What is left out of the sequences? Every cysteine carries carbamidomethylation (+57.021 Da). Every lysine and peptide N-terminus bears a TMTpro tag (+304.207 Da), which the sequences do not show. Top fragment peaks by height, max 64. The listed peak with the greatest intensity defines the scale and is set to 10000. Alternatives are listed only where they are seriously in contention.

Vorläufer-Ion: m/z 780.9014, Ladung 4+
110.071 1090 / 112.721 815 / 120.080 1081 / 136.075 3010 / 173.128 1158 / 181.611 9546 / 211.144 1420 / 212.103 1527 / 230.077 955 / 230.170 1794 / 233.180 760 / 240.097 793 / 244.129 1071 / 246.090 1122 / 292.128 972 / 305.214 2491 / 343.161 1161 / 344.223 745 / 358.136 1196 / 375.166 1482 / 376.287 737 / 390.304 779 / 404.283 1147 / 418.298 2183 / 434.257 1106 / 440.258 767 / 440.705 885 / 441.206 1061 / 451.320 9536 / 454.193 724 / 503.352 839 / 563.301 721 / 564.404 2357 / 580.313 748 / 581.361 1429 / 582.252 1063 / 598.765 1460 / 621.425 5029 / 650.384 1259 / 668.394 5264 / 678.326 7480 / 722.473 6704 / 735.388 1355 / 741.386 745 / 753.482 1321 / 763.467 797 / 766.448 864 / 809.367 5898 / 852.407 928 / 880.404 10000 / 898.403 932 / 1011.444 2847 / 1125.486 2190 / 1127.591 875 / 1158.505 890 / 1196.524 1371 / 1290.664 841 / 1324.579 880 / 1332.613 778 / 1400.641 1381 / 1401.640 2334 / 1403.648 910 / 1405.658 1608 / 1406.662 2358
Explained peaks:
- y(1) +K, 451.320
- y(2) +L, 564.404
- y(3) +G, 621.425
- y(4) +T, 722.473
- b(1) +E, 434.257
- b(2) +E, 563.301
- b(3) +D, 678.326
- b(4) +M, 809.367
- b(5) +A, 880.404
- b(6) +M, 1011.444
- b(7) +N, 1125.486
- b(8) +A, 1196.524
- b(9) +Q, 1324.579
- a(5), 852.407
- int(DN), 230.077
- int(MN), 246.090
- int(YQ), 292.128
- int(DNI), 343.161
- int(QDN), 358.136
- imm Y, 136.075
- intact tag, 305.214
Putative peptide: EEDMAMNAQQDNILYQTVTGLK 0.99
Mods: only the fixed ones; Theoretical neutral mass: 3119.5764 Da; Mass error: +0.0 ppm; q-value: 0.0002; Species: Homo sapiens; Precursor neutral mass: 3119.576 Da

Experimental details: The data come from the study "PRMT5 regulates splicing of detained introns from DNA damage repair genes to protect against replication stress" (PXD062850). Origin (species): Homo sapiens. Recorded for this sample: material: Merkel cell carcinoma cells. Digested with trypsin. The measurements used Orbitrap Eclipse as the mass spectrometer and HCD for fragmentation.